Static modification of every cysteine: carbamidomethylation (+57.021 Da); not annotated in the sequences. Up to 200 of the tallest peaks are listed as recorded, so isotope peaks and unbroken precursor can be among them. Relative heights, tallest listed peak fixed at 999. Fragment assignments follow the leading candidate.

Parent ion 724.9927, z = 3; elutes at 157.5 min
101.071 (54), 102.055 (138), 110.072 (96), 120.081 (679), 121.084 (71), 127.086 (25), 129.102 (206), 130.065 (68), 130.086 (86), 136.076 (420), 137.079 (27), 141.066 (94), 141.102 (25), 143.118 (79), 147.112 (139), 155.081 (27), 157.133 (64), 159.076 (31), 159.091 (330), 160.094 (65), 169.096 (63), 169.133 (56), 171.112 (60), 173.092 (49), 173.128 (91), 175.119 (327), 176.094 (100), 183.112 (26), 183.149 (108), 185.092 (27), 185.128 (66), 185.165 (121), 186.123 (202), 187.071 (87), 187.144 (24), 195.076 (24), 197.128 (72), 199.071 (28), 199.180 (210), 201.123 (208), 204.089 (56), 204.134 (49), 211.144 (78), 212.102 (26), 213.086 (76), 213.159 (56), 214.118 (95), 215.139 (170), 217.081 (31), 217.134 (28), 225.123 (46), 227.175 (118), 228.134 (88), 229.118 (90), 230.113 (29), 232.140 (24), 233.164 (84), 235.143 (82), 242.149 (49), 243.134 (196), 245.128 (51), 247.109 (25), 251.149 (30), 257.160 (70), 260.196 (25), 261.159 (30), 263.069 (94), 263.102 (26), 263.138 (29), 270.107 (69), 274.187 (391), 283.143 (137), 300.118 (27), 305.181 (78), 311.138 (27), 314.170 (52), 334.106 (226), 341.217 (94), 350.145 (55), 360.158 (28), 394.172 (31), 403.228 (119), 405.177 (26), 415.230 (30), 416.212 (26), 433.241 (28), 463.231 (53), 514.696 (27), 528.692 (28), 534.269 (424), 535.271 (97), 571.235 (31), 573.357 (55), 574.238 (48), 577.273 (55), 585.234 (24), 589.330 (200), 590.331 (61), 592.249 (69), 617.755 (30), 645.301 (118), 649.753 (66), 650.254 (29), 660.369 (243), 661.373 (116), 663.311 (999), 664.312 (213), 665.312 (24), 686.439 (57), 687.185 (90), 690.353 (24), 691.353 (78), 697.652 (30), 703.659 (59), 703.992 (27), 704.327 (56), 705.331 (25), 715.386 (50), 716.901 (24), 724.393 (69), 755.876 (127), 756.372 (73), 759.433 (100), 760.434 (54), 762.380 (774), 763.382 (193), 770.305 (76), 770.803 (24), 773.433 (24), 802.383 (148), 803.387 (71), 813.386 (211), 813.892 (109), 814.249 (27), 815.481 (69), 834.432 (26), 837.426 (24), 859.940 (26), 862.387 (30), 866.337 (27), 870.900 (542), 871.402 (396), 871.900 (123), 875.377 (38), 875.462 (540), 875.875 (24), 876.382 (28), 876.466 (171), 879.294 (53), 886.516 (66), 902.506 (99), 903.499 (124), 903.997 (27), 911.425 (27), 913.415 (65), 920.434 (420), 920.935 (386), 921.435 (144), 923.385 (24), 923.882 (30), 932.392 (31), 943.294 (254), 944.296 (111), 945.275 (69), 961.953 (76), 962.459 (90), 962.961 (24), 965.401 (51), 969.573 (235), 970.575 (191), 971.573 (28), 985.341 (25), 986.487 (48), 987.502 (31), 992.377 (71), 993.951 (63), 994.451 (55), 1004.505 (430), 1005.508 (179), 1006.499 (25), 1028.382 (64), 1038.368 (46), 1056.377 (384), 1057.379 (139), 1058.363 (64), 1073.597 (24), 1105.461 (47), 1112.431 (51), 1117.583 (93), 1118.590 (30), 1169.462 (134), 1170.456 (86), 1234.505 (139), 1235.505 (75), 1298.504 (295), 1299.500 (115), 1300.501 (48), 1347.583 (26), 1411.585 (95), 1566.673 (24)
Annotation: y1 175.119; y2 274.187; y3 403.228; y4 534.269; y5 663.311; y6 762.380; y7 875.462; y8 1004.505; y9 1117.583; y11(2+) 691.353; y12(2+) 755.876; y13(2+) 813.386; y14(2+) 870.900; y15(2+) 920.434; y16(2+) 993.951; b2 187.071; b3 334.106; b8 943.294; b9 1056.377; b10 1169.462; b11 1298.504; b12 1411.585; y2-NH3 257.160; y5-H2O 645.301; y8-H2O 986.487; y14-NH3(2+) 862.387; y15-H2O(2+) 911.425; y16-CH4SO(2+) 961.953; b3-CH4SO 270.107; b8-CH4SO 879.294; b9-CH4SO 992.377; b9-H2O 1038.368; b10-CH4SO 1105.461; b11-CH4SO 1234.505; b12-CH4SO 1347.583; a2 159.076; a9 1028.382; p-CH4SO(3+) 703.659; internal LV-CO 185.165; internal LL-CO 199.180; internal VE-CO 201.123; internal LV 213.159; internal LE-CO 215.139; internal LE-H2O 225.123; internal LL 227.175; internal VE 229.118; internal LE 243.134; internal M[Oxidation]V 247.109; internal DM[Oxidation] 263.069; internal VEM 360.158; immonium E 102.055; y4 13C 535.271; y5 13C 664.312; y5 13C2 665.312; p-CH4SO(3+) 13C 703.992; p-CH4SO(3+) 13C2 704.327; y12(2+) 13C 756.372; y6 13C 763.382; y13(2+) 13C 813.892; y14(2+) 13C 871.402; y14(2+) 13C2 871.900; y7 13C 876.466; y15(2+) 13C 920.935; y15(2+) 13C2 921.435; b8 13C 944.296; y16-CH4SO(2+) 13C 962.459; y16-CH4SO(2+) 13C2 962.961; y16(2+) 13C 994.451; y8 13C 1005.508; b9 13C 1057.379; y9 13C 1118.590; b10 13C 1170.456; b11-CH4SO 13C 1235.505; b11 13C 1299.500; b11 13C2 1300.501
Candidates:
1) ADM[Oxidation]VDDEELLELVEMEVR and a sodium ion in place of a proton (+21.982 Da), position not fixed by the fragments (fairly high)
Precursor neutral mass: 2171.956 Da

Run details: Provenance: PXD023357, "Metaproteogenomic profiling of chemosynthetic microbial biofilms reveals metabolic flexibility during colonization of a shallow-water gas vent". Peptides were produced with trypsin as the protease.